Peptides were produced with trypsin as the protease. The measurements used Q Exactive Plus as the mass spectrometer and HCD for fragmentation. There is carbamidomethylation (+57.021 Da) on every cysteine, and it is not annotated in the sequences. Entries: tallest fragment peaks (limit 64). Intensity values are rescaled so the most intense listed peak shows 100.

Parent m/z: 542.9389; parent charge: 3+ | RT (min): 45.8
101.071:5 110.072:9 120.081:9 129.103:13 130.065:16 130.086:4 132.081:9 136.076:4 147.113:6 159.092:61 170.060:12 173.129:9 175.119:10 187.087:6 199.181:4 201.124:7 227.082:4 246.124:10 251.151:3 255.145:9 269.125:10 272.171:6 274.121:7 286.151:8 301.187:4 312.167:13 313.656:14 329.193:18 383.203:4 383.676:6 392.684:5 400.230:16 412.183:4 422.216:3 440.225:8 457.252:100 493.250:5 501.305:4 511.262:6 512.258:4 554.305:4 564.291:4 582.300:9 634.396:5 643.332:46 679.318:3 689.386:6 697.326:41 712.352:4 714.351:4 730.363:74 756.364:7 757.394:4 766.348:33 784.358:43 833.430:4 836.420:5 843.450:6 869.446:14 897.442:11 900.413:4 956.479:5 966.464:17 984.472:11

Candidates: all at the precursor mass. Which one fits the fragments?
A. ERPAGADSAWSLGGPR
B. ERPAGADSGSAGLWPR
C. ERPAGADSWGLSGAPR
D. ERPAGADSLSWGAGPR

D, peptide ERPAGADSLSWGAGPR.

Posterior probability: 99%
Fragment matches: y1 (175.119); y2 (272.171); y3 (329.193); y4 (400.230); y5 (457.252); y6 (643.332); y7 (730.363); y8 (843.450); b2 (286.151); b3 (383.203); b5 (511.262); b6 (582.300); b7 (697.326); b8 (784.358); b8^2+ (392.684); b9 (897.442); b10 (984.472); y2-NH3 (255.145); y3-NH3 (312.167); y5-NH3 (440.225); y6-NH3^2+ (313.656); y7-H2O (712.352); b2-NH3 (269.125); b5-H2O (493.250); b6-H2O (564.291); b7-H2O (679.318); b8-H2O (766.348); b8-H2O^2+ (383.676); b10-H2O (966.464); a6 (554.305); a8 (756.364); a9 (869.446); a10 (956.479); internal-SL-CO (173.129); internal-SL (201.124); internal-SW-CO (246.124); internal-SW (274.121); internal-PAGAD (412.183); imm. W (159.092)